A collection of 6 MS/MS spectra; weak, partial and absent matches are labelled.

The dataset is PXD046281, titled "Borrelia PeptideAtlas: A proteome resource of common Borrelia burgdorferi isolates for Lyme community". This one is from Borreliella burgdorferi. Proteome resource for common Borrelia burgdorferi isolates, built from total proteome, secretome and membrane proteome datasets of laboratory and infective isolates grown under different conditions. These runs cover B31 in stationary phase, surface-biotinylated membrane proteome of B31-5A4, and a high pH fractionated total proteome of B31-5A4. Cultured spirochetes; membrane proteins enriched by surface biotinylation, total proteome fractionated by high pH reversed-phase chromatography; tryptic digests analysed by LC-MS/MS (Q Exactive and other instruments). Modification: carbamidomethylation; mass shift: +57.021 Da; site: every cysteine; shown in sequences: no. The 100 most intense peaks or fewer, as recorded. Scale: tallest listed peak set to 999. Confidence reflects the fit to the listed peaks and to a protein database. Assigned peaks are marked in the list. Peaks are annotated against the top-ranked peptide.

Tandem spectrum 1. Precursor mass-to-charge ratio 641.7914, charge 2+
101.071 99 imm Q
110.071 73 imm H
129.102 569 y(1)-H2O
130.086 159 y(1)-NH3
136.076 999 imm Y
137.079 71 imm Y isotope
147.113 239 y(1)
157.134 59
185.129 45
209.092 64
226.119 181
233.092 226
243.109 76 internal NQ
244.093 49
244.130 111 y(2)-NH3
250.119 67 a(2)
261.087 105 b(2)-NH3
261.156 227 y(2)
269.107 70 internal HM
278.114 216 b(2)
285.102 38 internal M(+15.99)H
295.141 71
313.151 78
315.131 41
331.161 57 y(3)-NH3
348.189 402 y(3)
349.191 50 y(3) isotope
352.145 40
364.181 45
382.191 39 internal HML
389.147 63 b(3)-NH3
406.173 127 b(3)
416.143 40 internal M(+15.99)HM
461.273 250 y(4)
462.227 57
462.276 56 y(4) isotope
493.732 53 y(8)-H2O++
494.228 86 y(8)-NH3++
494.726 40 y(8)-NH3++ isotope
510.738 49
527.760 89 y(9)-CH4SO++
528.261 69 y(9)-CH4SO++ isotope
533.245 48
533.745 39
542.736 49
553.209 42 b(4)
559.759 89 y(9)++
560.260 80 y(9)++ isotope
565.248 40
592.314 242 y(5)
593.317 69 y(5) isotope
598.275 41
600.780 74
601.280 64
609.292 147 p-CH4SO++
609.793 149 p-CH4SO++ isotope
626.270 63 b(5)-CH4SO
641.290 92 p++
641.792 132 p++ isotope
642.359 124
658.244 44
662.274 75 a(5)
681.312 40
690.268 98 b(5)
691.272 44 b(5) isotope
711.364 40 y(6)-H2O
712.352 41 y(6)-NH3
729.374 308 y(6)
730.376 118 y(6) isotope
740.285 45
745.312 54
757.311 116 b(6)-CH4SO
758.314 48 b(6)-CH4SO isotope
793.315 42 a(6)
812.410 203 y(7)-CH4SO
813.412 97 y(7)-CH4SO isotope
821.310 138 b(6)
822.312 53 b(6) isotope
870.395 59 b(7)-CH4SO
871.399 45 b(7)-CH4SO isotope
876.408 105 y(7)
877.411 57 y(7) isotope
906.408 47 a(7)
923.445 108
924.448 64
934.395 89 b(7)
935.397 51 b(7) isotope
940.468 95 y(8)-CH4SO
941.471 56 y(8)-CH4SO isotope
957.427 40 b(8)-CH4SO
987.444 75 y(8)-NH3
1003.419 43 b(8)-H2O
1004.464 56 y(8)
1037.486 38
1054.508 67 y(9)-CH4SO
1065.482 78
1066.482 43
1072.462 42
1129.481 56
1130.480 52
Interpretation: YNQM(+15.99)HMLSNK as its M+1 isotope - 99%
Intensity explained: 79%; Neutral mass: 1281.568 Da (M+1 peak); Order taken from the database: none

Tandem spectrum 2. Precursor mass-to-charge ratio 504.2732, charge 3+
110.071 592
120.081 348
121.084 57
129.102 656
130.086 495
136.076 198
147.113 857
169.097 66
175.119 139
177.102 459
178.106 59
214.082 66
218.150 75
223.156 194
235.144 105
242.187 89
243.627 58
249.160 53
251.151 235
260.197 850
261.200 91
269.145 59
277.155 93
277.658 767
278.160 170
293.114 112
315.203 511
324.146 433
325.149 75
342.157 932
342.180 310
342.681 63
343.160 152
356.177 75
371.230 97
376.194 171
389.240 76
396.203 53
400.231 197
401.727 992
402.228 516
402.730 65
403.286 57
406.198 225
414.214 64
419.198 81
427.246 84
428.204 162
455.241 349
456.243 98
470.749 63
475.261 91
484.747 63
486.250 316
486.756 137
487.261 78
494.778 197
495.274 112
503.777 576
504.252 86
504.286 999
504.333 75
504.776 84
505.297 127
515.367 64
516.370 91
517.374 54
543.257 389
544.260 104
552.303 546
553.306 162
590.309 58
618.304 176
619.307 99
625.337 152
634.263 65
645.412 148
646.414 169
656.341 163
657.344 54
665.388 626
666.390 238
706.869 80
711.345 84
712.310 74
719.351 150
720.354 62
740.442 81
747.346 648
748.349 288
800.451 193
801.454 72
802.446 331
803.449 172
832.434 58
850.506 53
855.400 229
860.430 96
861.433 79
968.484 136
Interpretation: none found
Neutral mass: 1509.798 Da

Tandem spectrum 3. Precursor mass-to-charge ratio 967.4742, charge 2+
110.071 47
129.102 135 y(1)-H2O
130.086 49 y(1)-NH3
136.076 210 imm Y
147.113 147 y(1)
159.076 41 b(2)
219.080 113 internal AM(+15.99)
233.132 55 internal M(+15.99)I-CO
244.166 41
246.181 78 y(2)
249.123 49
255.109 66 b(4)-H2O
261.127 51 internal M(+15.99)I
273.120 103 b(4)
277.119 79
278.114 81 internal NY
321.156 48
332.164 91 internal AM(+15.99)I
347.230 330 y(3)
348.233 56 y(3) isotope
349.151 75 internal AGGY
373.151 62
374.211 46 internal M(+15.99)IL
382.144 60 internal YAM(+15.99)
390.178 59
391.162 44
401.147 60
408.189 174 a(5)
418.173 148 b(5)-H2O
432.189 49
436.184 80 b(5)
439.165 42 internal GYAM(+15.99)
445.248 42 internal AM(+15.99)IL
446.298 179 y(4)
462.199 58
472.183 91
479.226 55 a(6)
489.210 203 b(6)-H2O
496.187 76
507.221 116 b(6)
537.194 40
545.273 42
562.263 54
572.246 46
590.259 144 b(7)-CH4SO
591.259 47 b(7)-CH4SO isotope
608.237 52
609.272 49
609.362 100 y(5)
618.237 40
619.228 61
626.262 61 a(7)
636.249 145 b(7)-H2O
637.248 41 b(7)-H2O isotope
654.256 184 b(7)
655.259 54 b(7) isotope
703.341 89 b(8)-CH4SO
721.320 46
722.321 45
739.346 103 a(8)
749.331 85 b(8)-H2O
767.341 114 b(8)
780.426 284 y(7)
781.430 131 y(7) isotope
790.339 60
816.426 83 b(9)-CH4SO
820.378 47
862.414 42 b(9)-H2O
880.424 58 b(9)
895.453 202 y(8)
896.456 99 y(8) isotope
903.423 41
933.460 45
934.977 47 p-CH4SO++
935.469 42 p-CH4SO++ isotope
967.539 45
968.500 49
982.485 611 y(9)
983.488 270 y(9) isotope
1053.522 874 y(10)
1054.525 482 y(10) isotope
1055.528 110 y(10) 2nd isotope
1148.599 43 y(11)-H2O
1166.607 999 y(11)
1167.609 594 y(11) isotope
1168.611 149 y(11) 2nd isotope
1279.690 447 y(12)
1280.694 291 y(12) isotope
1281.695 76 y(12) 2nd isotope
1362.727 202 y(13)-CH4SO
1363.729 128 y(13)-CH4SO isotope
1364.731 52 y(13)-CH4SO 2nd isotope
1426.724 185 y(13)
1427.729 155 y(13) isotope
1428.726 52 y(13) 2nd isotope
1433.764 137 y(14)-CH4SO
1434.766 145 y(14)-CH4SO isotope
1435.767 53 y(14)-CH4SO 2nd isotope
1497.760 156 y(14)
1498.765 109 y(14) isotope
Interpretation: SAGGYAM(+15.99)ILASDGNYVTVK as its M+1 isotope - 99%
Intensity explained: 88%; Neutral mass: 1932.934 Da (M+1 peak); Order taken from the database: S1-A2, G13-N14

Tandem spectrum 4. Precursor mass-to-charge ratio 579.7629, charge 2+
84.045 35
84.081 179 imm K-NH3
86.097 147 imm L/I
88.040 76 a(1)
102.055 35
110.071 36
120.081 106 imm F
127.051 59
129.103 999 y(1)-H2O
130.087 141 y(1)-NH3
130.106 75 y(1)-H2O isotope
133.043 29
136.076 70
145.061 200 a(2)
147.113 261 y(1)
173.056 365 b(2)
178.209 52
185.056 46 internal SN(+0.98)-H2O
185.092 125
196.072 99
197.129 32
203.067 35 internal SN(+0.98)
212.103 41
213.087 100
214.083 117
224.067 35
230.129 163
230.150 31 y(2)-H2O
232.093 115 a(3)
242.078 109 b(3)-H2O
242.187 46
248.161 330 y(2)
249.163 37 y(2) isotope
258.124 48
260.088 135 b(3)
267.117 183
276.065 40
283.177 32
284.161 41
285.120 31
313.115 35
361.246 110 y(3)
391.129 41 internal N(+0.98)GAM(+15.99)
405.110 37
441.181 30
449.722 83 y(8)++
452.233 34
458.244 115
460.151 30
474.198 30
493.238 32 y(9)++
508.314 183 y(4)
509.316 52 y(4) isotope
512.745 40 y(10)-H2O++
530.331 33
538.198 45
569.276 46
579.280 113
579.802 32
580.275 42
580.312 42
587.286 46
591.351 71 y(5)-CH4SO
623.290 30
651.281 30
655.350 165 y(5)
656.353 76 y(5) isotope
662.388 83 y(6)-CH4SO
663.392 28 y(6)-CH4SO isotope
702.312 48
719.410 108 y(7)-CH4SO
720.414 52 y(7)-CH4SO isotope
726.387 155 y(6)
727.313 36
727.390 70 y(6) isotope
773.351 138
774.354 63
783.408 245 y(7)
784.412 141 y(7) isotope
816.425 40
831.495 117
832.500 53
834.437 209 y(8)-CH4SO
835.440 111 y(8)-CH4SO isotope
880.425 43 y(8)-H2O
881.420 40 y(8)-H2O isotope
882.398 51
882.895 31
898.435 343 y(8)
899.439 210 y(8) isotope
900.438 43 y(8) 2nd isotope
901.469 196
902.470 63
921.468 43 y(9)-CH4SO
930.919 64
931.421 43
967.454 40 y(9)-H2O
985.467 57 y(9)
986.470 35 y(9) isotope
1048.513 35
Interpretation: DGSN(+0.98)GAM(+15.99)FLTK as its M+1 isotope - 99%
Intensity explained: 66%; Neutral mass: 1157.511 Da (M+1 peak); Order taken from the database: D1-G2

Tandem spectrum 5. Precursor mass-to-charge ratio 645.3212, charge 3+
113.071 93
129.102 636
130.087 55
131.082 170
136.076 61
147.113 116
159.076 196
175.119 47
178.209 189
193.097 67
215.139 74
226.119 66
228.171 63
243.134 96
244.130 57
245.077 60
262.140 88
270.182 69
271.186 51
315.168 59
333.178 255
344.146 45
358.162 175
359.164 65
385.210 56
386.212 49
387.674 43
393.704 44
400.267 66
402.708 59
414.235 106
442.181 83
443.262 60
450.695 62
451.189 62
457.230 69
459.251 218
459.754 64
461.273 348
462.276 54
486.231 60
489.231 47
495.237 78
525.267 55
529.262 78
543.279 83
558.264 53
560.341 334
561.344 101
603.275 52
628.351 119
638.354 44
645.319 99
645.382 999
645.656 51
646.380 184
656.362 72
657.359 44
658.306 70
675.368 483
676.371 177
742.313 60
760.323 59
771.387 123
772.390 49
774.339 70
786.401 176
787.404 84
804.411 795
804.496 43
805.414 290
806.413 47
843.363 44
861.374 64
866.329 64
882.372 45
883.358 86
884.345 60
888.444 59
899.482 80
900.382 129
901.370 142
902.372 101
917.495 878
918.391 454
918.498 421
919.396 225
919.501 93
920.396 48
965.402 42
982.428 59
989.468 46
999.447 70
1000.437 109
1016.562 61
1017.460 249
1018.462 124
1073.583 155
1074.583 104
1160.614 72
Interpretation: not identified
Neutral mass: 1932.942 Da

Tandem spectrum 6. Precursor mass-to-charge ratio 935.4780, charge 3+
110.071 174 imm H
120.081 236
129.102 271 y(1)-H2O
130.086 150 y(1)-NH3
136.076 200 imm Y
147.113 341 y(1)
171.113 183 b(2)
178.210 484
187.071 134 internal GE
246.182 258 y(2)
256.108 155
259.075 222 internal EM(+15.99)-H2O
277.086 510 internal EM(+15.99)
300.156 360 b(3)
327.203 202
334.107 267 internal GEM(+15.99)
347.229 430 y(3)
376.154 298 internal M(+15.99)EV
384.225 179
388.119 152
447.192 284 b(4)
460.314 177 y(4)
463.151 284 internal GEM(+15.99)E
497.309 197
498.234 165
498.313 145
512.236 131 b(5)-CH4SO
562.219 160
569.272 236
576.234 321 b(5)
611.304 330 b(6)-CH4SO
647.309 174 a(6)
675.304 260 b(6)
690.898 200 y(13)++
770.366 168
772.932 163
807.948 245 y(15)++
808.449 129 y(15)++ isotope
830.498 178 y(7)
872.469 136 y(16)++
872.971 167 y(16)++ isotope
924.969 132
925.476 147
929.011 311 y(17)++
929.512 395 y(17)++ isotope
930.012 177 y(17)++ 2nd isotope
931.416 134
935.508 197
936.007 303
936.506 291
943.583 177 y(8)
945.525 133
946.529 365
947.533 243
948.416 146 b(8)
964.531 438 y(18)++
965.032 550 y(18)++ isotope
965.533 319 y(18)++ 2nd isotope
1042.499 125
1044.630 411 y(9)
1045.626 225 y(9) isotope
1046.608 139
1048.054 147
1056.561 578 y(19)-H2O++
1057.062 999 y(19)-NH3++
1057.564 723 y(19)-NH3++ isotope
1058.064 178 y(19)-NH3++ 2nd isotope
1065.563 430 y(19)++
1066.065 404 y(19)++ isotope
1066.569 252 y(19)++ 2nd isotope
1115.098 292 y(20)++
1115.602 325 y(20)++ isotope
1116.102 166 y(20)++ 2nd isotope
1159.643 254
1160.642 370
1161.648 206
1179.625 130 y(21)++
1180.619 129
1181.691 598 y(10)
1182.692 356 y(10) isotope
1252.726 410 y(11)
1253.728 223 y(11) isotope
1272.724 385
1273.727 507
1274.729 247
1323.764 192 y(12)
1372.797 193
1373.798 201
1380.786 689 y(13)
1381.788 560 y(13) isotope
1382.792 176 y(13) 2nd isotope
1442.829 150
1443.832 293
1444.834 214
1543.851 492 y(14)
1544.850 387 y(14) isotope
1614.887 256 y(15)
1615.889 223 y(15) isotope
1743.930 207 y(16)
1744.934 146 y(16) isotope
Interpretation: LGEM(+15.99)EVW(+15.99)ALEAYGAAHTLQELLTVK - 99%
Intensity explained: 70%; Neutral mass: 2803.412 Da; Order taken from the database: L1-G2, Q19-L21